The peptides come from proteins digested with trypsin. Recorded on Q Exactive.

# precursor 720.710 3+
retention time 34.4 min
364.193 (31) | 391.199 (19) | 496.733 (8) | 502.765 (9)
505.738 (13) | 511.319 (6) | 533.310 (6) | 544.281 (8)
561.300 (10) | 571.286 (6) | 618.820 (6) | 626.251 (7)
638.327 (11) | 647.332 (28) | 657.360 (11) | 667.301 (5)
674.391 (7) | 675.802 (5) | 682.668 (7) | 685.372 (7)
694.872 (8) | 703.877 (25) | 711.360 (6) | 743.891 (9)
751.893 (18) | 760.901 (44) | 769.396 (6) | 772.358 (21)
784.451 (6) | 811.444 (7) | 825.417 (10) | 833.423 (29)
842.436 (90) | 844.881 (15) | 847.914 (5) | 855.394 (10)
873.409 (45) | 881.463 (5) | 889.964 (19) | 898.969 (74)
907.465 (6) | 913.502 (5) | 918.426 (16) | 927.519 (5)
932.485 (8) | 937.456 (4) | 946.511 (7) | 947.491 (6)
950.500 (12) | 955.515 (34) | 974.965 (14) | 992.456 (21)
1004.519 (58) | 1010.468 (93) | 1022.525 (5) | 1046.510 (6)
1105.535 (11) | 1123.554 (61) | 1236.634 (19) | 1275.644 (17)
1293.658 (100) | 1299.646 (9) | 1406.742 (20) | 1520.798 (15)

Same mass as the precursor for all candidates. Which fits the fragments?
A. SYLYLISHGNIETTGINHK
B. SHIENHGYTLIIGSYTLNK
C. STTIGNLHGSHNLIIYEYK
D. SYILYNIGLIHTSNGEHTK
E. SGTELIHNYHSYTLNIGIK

Choice D (SYILYNIGLIHTSNGEHTK).

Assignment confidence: almost certain, 99%
Fragment annotation:
571.286: y5
772.358: y7
873.409: y8
1010.468: y9
505.738: y9(2+)
1123.554: y10
1236.634: y11
618.820: y11(2+)
1293.658: y12
647.332: y12(2+)
1406.742: y13
703.877: y13(2+)
1520.798: y14
760.901: y14(2+)
842.436: y15(2+)
898.969: y16(2+)
955.515: y17(2+)
364.193: b3
855.394: y8-H2O
992.456: y9-H2O
496.733: y9-H2O(2+)
1105.535: y10-H2O
1275.644: y12-H2O
638.327: y12-H2O(2+)
751.893: y14-H2O(2+)
833.423: y15-H2O(2+)
889.964: y16-H2O(2+)
946.511: y17-H2O(2+)
907.465: b8-NH3
391.199: internal-LYN